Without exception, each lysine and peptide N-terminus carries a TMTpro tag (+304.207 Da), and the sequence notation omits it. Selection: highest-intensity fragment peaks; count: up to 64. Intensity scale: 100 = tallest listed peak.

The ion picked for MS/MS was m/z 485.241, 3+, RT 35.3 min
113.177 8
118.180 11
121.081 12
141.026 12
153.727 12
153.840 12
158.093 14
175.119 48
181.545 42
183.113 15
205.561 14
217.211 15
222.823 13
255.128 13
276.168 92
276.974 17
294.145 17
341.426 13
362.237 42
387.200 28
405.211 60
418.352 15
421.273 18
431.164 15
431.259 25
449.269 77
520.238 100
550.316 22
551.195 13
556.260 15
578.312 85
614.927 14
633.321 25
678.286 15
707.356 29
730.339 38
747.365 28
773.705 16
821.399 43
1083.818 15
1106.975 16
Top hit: GSEENLDETR
Est. probability: 99%
Modified residues: only the fixed ones; Molecular formula: C52[13C]7H97N15[15N]2O25; Calculated monoisotopic mass: 1452.7017 Da; Intensity explained: 68%; Bonds covered: 9 of 9; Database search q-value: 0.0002; Source protein: Alpha-adducin (Add1, Q9QYC0); Location: 585-594; Taxon: Mus musculus; Observed mass: 1452.701 Da; Stretches of unproven order: none
Peak annotations: y(1)-NH3 (158.093) | y(1) (175.119) | y(2) (276.168) | b(1) (362.237) | y(3)-H2O (387.200) | y(3) (405.211) | a(2) (421.273) | b(2)-H2O (431.259) | b(2) (449.269) | y(4) (520.238) | a(3) (550.316) | b(3) (578.312) | y(5) (633.321) | b(4) (707.356) | y(6)-NH3 (730.339) | y(6) (747.365) | b(5) (821.399)

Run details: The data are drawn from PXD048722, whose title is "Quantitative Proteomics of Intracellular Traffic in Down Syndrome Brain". Organism of origin: Mus musculus. Experimental condition: strain: Ts65Dn x B6C3F1 offspring; material: cerebral cortex synaptic fraction; extract: Triton-insoluble synaptic fraction. The enzyme used for digestion was trypsin. Instrument for these spectra: Orbitrap Fusion.